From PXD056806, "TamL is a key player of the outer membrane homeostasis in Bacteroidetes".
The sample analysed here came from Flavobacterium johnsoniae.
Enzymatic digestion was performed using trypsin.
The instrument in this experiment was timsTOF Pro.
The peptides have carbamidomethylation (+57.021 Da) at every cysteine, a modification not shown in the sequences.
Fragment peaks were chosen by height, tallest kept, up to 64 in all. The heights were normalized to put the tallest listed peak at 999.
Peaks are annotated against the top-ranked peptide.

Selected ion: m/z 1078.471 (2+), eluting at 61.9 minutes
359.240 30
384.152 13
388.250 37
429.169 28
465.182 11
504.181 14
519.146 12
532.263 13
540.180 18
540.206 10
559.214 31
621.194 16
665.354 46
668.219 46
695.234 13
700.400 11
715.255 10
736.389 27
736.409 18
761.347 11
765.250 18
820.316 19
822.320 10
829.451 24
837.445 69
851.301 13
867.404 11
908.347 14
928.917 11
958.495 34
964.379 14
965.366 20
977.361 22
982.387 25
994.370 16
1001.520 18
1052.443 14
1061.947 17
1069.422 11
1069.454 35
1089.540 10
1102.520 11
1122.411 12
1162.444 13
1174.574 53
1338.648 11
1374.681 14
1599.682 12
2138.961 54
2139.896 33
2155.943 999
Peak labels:
359.240	y3
700.400	y6
829.451	y7
958.495	y8
1174.574	y10
1374.681	y12
668.219	b5
982.387	b8
1069.422	b9
765.250	b6-NH3
851.301	b7-H2O
964.379	b8-H2O
965.366	b8-NH3
1069.454	precursor-H2O++
2155.943	precursor
Rank 1: YMEDENSISEEEINNALR [90%]
Molecular formula: C88H138N24O37S | Theoretical neutral mass: 2154.9375 Da | Share of listed intensity explained: 66% | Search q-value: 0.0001 | Protein match: Elongation factor G (fusA, A0A1M5L9A9) | Organism: Flavobacterium johnsoniae